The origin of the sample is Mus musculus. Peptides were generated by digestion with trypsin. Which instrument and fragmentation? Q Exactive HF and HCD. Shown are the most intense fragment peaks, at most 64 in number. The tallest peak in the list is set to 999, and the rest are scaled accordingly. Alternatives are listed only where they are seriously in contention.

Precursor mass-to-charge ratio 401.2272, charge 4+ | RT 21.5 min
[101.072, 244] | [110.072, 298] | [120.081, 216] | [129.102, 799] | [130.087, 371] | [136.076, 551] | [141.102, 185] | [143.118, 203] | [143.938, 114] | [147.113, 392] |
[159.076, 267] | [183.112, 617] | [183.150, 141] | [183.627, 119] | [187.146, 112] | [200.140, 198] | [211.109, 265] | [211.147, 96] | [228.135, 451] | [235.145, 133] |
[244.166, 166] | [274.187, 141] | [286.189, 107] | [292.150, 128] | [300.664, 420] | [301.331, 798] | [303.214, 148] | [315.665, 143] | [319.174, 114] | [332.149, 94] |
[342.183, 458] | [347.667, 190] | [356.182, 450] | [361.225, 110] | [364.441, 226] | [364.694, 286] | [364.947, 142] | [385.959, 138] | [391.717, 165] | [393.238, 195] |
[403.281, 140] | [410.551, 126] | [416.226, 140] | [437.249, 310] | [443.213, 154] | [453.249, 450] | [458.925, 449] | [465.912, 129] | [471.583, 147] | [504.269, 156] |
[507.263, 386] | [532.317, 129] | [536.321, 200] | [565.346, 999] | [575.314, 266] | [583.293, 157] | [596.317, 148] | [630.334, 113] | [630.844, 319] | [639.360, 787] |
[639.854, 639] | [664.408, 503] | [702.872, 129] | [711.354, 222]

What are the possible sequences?
LNPSRNQQVYVRK (secure)

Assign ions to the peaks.
147.113 (y1) | 303.214 (y2) | 565.346 (y4) | 664.408 (y5) | 639.360 (y10 2+) | 458.925 (y11 3+) | 228.135 (b2) | 129.102 (y1-H2O) | 130.087 (y1-NH3) | 286.189 (y2-NH3) | 630.844 (y10-NH3 2+) | 211.109 (b2-NH3) | 200.140 (a2) | 583.293 (int. PSRNQ) | 711.354 (int. PSRNQQ) | 101.072 (immonium Q) | 136.076 (immonium Y)

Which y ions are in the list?
y1, y2, y4, y5, y10 and y11.

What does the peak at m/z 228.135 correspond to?
m/z 228.135 is identified as b2, representing the first 2 residues (LN), charge 1+.